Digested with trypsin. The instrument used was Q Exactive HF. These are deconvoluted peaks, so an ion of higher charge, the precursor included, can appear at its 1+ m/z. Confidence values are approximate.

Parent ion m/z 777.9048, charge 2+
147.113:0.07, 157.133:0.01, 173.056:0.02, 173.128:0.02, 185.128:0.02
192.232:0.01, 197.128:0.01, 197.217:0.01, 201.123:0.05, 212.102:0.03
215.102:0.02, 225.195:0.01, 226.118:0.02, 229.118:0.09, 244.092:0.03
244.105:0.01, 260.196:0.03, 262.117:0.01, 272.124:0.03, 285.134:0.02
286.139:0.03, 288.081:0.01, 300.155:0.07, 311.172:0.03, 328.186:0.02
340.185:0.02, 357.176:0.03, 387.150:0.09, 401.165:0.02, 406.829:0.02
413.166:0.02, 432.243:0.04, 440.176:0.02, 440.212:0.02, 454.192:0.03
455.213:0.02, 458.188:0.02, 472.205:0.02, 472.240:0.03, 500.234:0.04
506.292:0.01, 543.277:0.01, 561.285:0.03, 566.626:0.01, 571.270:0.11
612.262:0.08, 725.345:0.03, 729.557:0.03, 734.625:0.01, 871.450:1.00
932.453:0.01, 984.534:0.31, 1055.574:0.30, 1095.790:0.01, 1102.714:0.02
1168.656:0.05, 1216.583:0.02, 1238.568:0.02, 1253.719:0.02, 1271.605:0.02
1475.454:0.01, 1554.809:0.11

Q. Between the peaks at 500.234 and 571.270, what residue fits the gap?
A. The gap equals 71.036 and corresponds to alanine (A), which has a residue mass of 71.037.

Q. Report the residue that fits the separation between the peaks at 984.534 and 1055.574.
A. Here the gap is 71.040, a match for alanine (A) with its residue mass of 71.037.

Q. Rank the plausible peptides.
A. {"GDVDLALPNVEGDLK": 0.99}

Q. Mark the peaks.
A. 147.113 y1 | 157.133 int LA-CO | 173.056 b2 | 185.128 int LA | 201.123 int DL-CO | 212.102 int PN | 215.102 int DV | 229.118 int DL | 260.196 y2 | 272.124 b3 | 286.139 int VEG | 300.155 int DLA | 311.172 int PNV | 328.186 int VDL | 387.150 b4 | 401.165 int VEGD | 432.243 y4 | 440.212 int PNVE | 472.240 a5 | 500.234 b5 | 543.277 y5-H2O | 561.285 y5 | 571.270 b6 | 612.262 int PNVEGD | 871.450 y8 | 984.534 y9 | 1055.574 y10 | 1168.656 y11

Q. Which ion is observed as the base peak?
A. You are looking at y8 at m/z 871.450, which corresponds to the last 8 residues (PNVEGDLK), charge 1+.

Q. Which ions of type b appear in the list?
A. b2, b3, b4, b5 and b6.

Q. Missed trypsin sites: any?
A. Missed cleavages: none.